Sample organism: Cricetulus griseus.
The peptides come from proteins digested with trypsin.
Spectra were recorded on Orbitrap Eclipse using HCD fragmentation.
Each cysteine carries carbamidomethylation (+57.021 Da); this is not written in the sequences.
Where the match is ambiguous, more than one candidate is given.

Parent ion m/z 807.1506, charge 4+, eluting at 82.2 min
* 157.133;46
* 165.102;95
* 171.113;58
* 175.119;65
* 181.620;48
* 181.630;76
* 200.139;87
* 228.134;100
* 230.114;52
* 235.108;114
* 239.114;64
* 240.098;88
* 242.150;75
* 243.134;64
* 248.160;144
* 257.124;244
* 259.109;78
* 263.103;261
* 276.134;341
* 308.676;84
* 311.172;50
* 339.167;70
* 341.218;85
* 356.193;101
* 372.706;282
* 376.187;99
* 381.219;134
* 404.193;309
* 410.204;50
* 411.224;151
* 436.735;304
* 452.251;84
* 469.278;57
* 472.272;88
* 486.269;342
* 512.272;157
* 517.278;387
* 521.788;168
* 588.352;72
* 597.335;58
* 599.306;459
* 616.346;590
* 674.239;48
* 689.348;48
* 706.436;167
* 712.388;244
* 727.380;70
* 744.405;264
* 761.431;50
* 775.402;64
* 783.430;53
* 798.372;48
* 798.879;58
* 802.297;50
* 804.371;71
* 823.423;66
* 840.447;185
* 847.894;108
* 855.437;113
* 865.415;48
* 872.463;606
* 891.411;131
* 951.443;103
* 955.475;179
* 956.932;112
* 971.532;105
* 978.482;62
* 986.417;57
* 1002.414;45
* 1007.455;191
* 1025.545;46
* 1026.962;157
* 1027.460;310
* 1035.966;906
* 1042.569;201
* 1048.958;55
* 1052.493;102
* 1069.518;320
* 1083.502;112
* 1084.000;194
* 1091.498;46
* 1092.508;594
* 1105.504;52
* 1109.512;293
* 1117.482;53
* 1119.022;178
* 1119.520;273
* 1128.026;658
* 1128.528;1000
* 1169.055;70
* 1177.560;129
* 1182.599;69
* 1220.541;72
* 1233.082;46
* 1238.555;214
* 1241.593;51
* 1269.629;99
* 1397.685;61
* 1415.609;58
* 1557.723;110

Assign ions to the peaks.
171.113 = internal VA | 200.139 = internal VQ-CO | 228.134 = internal VQ | 242.150 = internal QL | 248.160 = y2 | 257.124 = internal QQ | 259.109 = b2-NH3 | 276.134 = b2 | 341.218 = internal QLV | 356.193 = internal VQQ | 404.193 = b3 | 411.224 = y3 | 469.278 = internal QQLV | 512.272 = y4 | 517.278 = b4 | 588.352 = a5 | 599.306 = y5 | 616.346 = b5 | 712.388 = y6 | 727.380 = b6-NH3 | 744.405 = b6 | 823.423 = y7-NH3 | 840.447 = y7 | 847.894 = y14(2+) | 855.437 = b7-NH3 | 872.463 = b7 | 891.411 = y15(2+) | 955.475 = y8 | 956.932 = y16(2+) | 971.532 = b8 | 1007.455 = y17(2+) | 1025.545 = b9-NH3 | 1026.962 = y18-H2O(2+) | 1027.460 = y18-NH3(2+) | 1035.966 = y18(2+) | 1042.569 = b9 | 1052.493 = y9-NH3 | 1069.518 = y9 | 1083.502 = y19-H2O(2+) | 1084.000 = y19-NH3(2+) | 1092.508 = y19(2+) | 1119.022 = y20-H2O(2+) | 1119.520 = y20-NH3(2+) | 1128.026 = y20(2+) | 1128.528 = y20(2+) 13C | 1169.055 = y21-NH3(2+) | 1177.560 = y21(2+) | 1182.599 = y10 | 1233.082 = y22-NH3(2+) | 1241.593 = y22(2+) | 1269.629 = y11 | 1397.685 = y12 | 1557.723 = y13

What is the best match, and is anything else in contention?
FQQLVQQVALGTMSHCQSLNDQLSTYTK
How sure: 99%

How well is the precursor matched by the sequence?
The m/z calculates to 807.1471, so the error is +4.3 ppm.